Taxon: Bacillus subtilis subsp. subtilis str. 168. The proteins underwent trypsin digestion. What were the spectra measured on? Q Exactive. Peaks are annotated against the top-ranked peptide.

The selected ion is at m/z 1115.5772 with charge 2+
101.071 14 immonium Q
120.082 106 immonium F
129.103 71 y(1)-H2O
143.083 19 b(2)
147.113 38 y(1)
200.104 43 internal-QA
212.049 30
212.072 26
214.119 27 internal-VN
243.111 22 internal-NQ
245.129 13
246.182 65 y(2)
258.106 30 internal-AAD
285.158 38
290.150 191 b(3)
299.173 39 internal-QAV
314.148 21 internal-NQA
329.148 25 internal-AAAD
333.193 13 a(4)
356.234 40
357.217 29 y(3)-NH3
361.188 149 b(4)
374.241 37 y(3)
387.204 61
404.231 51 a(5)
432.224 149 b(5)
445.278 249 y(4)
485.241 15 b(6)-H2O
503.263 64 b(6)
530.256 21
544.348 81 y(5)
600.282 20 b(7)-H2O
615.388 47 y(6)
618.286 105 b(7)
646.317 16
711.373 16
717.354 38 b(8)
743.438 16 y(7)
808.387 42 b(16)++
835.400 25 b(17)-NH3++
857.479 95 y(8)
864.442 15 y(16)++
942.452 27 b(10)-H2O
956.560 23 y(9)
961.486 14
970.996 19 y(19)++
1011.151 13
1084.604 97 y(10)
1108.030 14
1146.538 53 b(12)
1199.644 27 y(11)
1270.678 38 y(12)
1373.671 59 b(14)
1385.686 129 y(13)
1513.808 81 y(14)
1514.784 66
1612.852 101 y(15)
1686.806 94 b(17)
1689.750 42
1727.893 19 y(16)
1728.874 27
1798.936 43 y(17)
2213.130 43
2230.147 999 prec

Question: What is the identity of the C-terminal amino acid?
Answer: K = lysine.

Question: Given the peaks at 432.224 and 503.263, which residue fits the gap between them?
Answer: The residue mass of alanine (A) is 71.037, which matches the gap of 71.039.

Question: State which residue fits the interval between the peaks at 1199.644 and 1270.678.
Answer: The step is 71.034; alanine (A) has residue mass 71.037 and matches it.

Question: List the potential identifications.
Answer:
- AAFAAADVKDADQVNQAVAQVK (0.99)

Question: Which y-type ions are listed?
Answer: y1, y2, y3, y4, y5, y6, y7, y8, y9, y10, y11, y12, y13, y14, y15, y16, y17 and y19.

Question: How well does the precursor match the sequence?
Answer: The error is +0.4 ppm relative to the theoretical m/z of 1115.5768.

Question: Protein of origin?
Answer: Uncharacterized oxidoreductase YoxD (yoxD, P14802), residues 57 to 78.